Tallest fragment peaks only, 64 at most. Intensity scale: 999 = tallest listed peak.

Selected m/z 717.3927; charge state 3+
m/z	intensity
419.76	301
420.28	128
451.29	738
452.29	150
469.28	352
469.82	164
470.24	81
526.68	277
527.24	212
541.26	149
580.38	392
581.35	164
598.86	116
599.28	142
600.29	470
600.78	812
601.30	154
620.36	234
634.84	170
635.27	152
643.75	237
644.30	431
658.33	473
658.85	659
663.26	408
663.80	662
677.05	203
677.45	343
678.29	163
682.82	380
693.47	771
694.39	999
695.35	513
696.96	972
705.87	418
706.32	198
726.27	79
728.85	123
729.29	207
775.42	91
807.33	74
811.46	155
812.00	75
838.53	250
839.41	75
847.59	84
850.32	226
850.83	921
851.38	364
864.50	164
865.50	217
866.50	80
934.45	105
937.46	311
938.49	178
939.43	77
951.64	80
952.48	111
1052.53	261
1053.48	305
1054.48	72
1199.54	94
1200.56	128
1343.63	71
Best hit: [+304.2071]-YQEIVDFSGINEK[+304.2071] (secure)
PTMs: a TMTpro tag on the N-terminus and a TMTpro tag on K13 | Molecular formula: C85[13C]14H154N18[15N]4O30 | Calculated monoisotopic mass: 2149.1552 Da | Mass error: +0.5 ppm | Observed mass: 2149.156 Da | Residues the ladder does not order: Y1-I4
Fragment annotation:
ion	m/z
y1	451.29
y2	580.38
y3	694.39
y4	807.33
y5	864.50
y6	951.64
b4	838.53
b5	937.46
b6	1052.53
b6^2	526.68
b7	1199.54
b7^2	600.78
b8^2	644.30
b9	1343.63
b10^2	729.29
b12^2	850.83
b8-18^2	634.84
y1 13C	452.29
y2 13C	581.35
y3 13C	695.35
b4 13C	839.41
b5 13C	938.49

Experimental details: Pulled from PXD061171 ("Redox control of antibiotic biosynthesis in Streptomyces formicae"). Organism(s): Streptomyces formicae. Digestion was done with trypsin. Instrument: Orbitrap Eclipse (fragmentation by CID). Fragments were measured at unit resolution, so match them within 0.5 m/z.